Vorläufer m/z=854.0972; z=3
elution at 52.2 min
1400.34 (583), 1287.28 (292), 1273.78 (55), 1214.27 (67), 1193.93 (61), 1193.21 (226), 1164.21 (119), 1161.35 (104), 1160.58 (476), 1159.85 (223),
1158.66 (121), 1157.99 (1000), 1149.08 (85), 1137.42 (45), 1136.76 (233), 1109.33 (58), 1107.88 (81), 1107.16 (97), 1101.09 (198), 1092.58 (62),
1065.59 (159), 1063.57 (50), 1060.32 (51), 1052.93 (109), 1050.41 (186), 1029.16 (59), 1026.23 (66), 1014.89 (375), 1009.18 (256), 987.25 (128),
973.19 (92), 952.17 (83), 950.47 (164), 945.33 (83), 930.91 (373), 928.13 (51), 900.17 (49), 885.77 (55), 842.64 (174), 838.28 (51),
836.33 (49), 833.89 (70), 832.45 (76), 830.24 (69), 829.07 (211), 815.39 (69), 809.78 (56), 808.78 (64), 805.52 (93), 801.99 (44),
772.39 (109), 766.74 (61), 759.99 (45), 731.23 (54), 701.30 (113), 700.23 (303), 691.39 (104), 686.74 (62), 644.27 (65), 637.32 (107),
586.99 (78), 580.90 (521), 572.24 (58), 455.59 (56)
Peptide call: DQVIMIEGSANELPEEDFIAALR
Match confidence: high, 99%
Modifications: none
Elemental formula: C111H178N28O39S
Monoisotopic mass: 2559.2527 Da
Error: +6.7 ppm
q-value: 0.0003
Source protein: Polyribonucleotide nucleotidyltransferase (pnp, B2UNA9)
Residues: 183-205
Taxon: Akkermansia muciniphila
Annotated peaks: y10 = 1160.58, y10++ = 580.90, y11++ = 637.32, y17++ = 930.91, y18++ = 987.25, y19++ = 1052.93, y20++ = 1109.33, b5 = 586.99, b6 = 700.23, b9 = 973.19, b12 = 1287.28, b12++ = 644.27, b13 = 1400.34, b18++ = 1009.18, b21++ = 1136.76, b22++ = 1193.21, b10-H2O = 1026.23, a9 = 945.33, b7 or y15-H2O++ = 829.07, b6 M+1 = 701.30

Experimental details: Origin (species): Akkermansia muciniphila ATCC BAA-835. The study asks whether Akkermansia muciniphila can grow on human milk and degrade human milk oligosaccharides using its mucin-degrading enzymes. Label-free proteomics compared cells grown in basal medium with purified mucin (15 h) against cells grown with 10% human milk (48 h), with 4 biological replicates each and each gel lane cut into three slices. Conditions of this sample: strain: Muc T (ATCC BAA-835); material: cells; genotype: wild type; medium: basal medium with 0.5% purified mucin; time: 15 h. For digestion, trypsin was used. Acquired on LTQ Orbitrap with CID. Fragment masses are of low resolution, good to about 0.5 m/z.